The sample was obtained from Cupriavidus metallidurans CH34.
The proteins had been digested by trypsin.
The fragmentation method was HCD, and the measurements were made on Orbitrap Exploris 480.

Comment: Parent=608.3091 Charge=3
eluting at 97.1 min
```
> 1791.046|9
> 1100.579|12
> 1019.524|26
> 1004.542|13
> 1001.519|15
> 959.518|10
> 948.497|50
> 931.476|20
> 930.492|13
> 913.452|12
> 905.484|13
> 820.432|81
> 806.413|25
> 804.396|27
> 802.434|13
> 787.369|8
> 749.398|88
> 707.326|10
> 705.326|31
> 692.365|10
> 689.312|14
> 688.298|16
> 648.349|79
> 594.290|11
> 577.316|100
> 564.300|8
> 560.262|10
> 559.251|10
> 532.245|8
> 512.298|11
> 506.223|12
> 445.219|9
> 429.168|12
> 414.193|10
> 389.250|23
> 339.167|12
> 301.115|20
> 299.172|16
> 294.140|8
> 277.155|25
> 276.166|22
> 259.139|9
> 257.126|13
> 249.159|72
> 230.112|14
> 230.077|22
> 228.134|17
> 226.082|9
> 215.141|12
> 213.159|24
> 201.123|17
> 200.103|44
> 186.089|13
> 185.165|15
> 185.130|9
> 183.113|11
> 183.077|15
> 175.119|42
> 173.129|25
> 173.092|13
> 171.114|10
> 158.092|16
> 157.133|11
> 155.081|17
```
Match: YLNDAQVAQATAGMLTR
Probability: 99%
Other contenders: -
Modified residues: none
Formula: C77H127N23O26S
Mass error: +0.6 ppm
Share of listed intensity explained: 72%
Bonds covered: 12 of 16
Species: Cupriavidus metallidurans
Precursor neutral mass: 1821.905 Da
Fragment annotation: 577.316 -> y5 | 749.398 -> y7 | 820.432 -> y8 | 648.349 -> y6 | 249.159 -> a2 | 948.497 -> y9 | 200.103 -> internal-AQ | 175.119 -> y1 | 705.326 -> b6 | 804.396 -> b7 | 1019.524 -> y10 | 277.155 -> b2 | 389.250 -> y3 | 276.166 -> y2 | 230.077 -> internal-ND | 301.115 -> internal-NDA | 931.476 -> y9-NH3 | 155.081 -> internal-AT-H2O | 228.134 -> internal-LN | 688.298 -> b6-NH3 | 299.172 -> internal-AQV | 158.092 -> y1-NH3 | 1001.519 -> y10-H2O | 230.112 -> internal-TAG | 802.434 -> y8-H2O | 173.092 -> internal-AT | 930.492 -> y9-H2O | 506.223 -> b4 | 215.141 -> internal-LT | 1100.579 -> y11-H2O | 171.114 -> internal-VA | 559.251 -> b5-H2O | 259.139 -> b2-H2O | 787.369 -> b7-NH3